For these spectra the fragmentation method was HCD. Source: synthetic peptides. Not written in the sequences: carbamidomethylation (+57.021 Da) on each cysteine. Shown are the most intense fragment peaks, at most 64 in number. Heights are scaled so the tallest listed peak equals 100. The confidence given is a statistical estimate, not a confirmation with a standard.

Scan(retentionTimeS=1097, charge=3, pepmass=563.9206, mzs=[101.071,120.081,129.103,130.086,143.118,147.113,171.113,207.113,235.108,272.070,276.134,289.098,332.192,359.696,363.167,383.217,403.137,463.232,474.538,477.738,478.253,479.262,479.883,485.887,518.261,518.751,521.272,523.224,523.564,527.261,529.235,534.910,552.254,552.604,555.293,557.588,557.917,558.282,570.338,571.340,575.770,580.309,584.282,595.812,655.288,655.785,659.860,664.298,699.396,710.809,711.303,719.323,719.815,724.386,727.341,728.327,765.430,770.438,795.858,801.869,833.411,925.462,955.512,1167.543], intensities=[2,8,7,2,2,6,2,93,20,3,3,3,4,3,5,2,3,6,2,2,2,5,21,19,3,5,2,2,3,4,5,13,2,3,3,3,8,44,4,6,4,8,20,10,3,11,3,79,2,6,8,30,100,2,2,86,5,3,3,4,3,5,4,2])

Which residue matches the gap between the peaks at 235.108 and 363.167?
The gap equals 128.059 and corresponds to glutamine (Q), which has a residue mass of 128.059.

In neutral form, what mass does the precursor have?
A neutral mass of 1688.740 Da follows from (m/z − 1.00728) × 3.

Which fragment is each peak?
147.11  y1
332.19  y3
479.26  y4
580.31  y5
765.43  y7
383.22  y7^2
925.46  y8
463.23  y8^2
527.26  y9^2
584.28  y10^2
664.30  y11^2
728.33  y12^2
485.89  y12^3
801.87  y13^2
534.91  y13^3
235.11  b2
363.17  b3
129.10  y1-18
130.09  y1-17
518.26  y9-18^2
518.75  y9-17^2
575.77  y10-17^2
655.29  y11-18^2
655.79  y11-17^2
719.32  y12-18^2
719.82  y12-17^2
207.11  a2
557.92  p-18^3
276.13  internal FQ
289.10  internal QC
403.14  internal QCN
101.07  imm(Q)
120.08  imm(F)

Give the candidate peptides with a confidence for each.
SFQCNQCGKTFGQK
Certainty: secure